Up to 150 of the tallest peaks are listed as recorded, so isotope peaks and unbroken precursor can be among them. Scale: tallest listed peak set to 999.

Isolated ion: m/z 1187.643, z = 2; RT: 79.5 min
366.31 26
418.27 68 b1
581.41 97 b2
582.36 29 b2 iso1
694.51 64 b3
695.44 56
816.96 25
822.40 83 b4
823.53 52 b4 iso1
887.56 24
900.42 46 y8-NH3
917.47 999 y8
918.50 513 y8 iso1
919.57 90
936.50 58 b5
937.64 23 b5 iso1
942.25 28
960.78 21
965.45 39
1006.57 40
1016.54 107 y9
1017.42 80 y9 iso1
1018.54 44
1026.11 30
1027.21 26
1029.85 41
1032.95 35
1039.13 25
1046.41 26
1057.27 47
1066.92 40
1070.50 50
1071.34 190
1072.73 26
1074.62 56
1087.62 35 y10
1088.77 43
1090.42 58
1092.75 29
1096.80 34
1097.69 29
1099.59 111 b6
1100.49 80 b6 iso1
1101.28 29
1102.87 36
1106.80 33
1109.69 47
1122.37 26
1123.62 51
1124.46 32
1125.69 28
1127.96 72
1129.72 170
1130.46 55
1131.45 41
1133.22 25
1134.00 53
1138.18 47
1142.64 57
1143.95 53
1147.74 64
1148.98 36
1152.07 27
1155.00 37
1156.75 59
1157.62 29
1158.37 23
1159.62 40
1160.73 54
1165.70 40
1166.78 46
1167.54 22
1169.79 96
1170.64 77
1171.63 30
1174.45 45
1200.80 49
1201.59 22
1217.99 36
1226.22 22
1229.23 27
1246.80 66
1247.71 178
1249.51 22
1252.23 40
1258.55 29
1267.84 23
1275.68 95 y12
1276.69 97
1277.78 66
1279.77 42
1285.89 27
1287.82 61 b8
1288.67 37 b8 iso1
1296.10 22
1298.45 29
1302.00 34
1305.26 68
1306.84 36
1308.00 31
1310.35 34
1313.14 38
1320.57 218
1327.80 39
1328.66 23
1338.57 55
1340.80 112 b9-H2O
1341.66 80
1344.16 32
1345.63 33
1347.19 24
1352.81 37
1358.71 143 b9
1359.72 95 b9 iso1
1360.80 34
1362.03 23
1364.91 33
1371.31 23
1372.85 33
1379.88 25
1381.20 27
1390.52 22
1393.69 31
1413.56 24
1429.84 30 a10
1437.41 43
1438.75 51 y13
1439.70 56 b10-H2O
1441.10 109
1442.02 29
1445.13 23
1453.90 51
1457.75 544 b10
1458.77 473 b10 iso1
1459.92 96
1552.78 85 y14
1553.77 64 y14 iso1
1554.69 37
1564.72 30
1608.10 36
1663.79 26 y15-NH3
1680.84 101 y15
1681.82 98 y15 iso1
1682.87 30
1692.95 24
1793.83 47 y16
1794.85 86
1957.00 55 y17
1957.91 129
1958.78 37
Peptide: (tmtpro)-LYIQNYTSAVPGTC(cam)LTIR
P(correct): 99%
Alternatives: none
PTMs: a TMTpro tag on the N-terminus and carbamidomethylation on C14
Chemical formula: C100[13C]7H173N25[15N]2O31S
Calculated mass: 2373.2687 Da
Bonds covered: 9 of 17
Protein match: Sorting nexin-27 (SNX27, Q96L92)
Location: 341-358
Order taken from the database: T7-S8, P11-R18

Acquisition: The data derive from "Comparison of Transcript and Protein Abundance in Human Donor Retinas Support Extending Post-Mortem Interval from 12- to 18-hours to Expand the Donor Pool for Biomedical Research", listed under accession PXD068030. The sample under study is from Homo sapiens. Sample details: material: retina (macular punch inferior to fovea); mixed in multiplex: post-mortem interval 12 h and 18 h, 7 donors; fraction: high pH fraction 32% acetonitrile. Proteins were proteolysed with trypsin. Setup: Orbitrap Eclipse, CID. Fragments were measured at unit resolution, so match them within 0.5 m/z.